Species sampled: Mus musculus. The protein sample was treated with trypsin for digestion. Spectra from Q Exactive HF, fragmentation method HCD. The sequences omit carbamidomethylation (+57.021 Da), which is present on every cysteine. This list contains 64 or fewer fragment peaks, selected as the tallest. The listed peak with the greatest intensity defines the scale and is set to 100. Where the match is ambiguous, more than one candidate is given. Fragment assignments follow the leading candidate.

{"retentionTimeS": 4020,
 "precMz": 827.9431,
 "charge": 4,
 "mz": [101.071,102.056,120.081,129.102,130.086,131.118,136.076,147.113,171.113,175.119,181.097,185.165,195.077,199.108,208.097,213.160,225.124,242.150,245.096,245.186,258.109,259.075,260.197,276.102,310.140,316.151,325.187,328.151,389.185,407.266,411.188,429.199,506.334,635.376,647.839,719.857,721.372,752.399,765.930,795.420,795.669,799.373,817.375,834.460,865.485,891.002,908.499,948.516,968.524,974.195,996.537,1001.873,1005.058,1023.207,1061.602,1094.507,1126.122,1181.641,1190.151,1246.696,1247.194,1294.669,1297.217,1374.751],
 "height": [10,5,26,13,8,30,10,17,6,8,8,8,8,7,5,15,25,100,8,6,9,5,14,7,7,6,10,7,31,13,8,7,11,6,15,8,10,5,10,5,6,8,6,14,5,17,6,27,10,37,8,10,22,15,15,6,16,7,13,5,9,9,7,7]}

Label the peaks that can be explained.
242.150 (b2+), 974.195 (y25+++), 389.185 (b3+), 948.516 (y16++), 120.081 (imm(F)), 225.124 (b2-NH3+), 1005.058 (y17++), 147.113 (y1+), 891.002 (y15++), 1126.122 (y19++), 1061.602 (y18++), 1023.207 (y26+++), 260.197 (y2+), 834.460 (y14++), 129.102 (y1-H2O+), 407.266 (y3+), 1190.151 (y20++), 506.334 (y4+), 101.071 (imm(Q)), 765.930 (y13++), 325.187 (b3-CH4SO+), 1247.194 (y21++ iso1), 258.109 (internal QE), 181.097 (internal PT-H2O), 799.373 (b7-H2O+), 245.096 (internal M[Oxidation]P), 130.086 (y1-NH3+), 996.537 (y17-NH3++), 199.108 (internal PT), 276.102 (internal QM[Oxidation]), 1297.217 (y22++), 429.199 (internal PTET), 310.140 (internal PTE-H2O), 328.151 (internal PTE), 1181.641 (y20-NH3++), 1374.751 (y12+), 635.376 (y5+), 171.113 (internal PT-CO), 817.375 (b7+), 1246.696 (y21++), 102.056 (imm(E))

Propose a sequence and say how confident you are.
IQM[Oxidation]PTETLQELLDLHRPIESEAIEVFLK (99%)

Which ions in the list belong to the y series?
y1, y2, y3, y4, y5, y12, y13, y14, y15, y16, y17, y18, y19, y20, y21, y22, y25 and y26.

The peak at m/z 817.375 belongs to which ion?
The identity of the m/z 817.375 peak is b7+: the first 7 residues (IQMPTET), charge 1+.

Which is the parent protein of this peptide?
Guanylate-binding protein 2 (Gbp2, Q9Z0E6), residues 341 to 368.